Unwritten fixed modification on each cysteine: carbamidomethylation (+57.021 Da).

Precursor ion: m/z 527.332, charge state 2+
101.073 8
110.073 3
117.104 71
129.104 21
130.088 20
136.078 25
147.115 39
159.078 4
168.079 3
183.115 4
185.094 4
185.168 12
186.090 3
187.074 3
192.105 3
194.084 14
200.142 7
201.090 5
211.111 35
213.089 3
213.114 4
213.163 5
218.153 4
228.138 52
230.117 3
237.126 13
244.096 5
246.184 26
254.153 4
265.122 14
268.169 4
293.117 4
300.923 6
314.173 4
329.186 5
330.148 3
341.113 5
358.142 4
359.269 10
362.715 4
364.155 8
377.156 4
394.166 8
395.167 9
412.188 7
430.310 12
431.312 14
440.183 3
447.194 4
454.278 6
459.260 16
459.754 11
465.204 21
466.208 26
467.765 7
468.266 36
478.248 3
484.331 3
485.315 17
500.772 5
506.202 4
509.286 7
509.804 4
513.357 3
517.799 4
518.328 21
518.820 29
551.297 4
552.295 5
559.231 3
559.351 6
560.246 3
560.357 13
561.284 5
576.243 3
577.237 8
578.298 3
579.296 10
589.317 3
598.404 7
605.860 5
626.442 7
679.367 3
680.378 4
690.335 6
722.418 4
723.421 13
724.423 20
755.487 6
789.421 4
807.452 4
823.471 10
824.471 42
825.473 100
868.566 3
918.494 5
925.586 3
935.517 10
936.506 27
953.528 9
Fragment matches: 147.12 [y1 +K]; 513.36 [y4 +RPI]; 626.44 [y5 +L]; 755.49 [y6 +E]; 868.57 [y7 +I]; 925.59 [y8 +G]; 186.09 [b2 +QG]; 454.28 [b8^2]; 129.10 [y1-H2O]; 130.09 [y1-NH3]; 168.08 [b2-H2O]; 680.38 [b6-NH3]; 101.07 [a1]; 518.33 [precursor-H2O^2]; 518.82 [precursor-NH3^2]
Sequence: QGIELRPIK
ID confidence: probable
Formula: C47H84N14O13; Intensity explained: 16%; Bond coverage: 6 of 8; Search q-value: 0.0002; Order not fixed by the main ion series: R6-I8
Probably mixed in: VQTYEAIVK/2 at m/z 525.80, with 228.14 [b2]; 246.18 [y2]; 329.19 [b3]; 359.27 [y3]; 430.31 [y4]; 559.35 [y5]; 722.42 [y6]; 823.47 [y7]

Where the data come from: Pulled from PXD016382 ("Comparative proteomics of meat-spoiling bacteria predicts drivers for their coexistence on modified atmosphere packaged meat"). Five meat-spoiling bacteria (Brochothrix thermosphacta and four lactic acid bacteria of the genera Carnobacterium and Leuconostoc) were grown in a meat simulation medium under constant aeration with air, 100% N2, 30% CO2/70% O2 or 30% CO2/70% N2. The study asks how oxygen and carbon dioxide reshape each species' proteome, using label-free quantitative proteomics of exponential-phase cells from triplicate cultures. Experimental condition: material: bacterial cells; medium: meat simulation medium; time: exponential growth phase. The digestion used trypsin. Data were collected with HCD fragmentation on Q Exactive HF-X.